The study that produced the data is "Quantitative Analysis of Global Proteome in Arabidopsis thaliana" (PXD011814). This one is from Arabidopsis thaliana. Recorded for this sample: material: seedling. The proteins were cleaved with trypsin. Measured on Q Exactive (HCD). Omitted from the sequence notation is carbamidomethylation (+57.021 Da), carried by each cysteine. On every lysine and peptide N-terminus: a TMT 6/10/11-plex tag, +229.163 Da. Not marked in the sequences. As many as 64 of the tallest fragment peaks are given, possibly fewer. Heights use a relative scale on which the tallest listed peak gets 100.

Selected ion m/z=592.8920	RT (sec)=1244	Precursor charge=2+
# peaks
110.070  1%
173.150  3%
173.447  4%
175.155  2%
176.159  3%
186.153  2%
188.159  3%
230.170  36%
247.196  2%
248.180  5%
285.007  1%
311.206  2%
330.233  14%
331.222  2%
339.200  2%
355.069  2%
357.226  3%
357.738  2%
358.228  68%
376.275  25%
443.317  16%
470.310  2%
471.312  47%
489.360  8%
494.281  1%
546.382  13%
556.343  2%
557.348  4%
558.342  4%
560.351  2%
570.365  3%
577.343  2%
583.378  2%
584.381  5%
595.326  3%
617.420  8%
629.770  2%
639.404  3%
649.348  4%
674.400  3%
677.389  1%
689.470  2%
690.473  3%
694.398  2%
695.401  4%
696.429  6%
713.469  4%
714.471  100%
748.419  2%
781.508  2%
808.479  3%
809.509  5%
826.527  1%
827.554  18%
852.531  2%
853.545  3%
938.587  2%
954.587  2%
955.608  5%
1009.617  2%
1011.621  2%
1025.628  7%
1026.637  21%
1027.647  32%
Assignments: y1 = 376.275; y2 = 489.360; y3 = 546.382; y4 = 617.420; y5 = 714.471; y5++ = 357.738; y6 = 827.554; b1 = 358.228; b2 = 471.312; b4 = 639.404; b5 = 696.429; b6 = 809.509; a1 = 330.233; a2 = 443.317; a6 = 781.508; prec-NH3++ = 584.381; int IPAG = 339.200; tag ion = 230.170
Candidate peptides:
1. QIPAGIK	high
Mods: only the fixed ones; Elemental formula: C49[13C]8H99N11[15N]2O13; Intensity explained: 69%; Protein's organism: Arabidopsis thaliana